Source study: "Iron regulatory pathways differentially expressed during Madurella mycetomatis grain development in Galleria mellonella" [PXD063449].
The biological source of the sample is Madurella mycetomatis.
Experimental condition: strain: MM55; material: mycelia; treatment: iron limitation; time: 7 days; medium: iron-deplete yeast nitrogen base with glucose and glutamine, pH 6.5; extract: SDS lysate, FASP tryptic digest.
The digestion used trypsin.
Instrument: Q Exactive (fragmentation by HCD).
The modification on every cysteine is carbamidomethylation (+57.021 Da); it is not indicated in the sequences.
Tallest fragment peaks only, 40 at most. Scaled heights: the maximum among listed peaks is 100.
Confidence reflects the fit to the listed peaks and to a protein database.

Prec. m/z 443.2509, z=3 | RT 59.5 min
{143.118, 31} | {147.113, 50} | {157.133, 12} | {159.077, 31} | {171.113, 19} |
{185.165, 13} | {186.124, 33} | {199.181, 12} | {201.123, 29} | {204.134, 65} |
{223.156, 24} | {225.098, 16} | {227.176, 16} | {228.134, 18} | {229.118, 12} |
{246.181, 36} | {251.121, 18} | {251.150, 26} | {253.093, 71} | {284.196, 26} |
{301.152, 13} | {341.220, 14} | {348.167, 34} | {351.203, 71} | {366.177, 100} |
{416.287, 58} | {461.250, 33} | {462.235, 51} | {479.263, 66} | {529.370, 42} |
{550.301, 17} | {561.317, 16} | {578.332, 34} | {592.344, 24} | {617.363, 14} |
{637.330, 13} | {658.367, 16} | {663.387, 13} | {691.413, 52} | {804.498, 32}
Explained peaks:
m/z 147.113: y1 +K
m/z 204.134: y2 +G
m/z 351.203: y3 +F
m/z 479.263: y4 +Q
m/z 578.332: y5 +V
m/z 691.413: y6 +L
m/z 804.498: y7 +L
m/z 159.077: b2 +SA
m/z 637.330: b6
m/z 186.124: y2-H2O
m/z 461.250: y4-H2O
m/z 462.235: y4-NH3
m/z 341.220: internal LVQ
m/z 366.177: internal LDH
Call: SALDHLLVQFGK
Certainty: confident, 99%
Runners-up: none
Error: +1.0 ppm | Intensity explained: 51% | Protein: Transaldolase (MMYC01_207653, A0A175VW03) | Position in protein: 73-84 | Protein's organism: Madurella mycetomatis | Cleavage: one end was not made by the enzyme | Order not shown by the fragments: S1-A2, L3-H5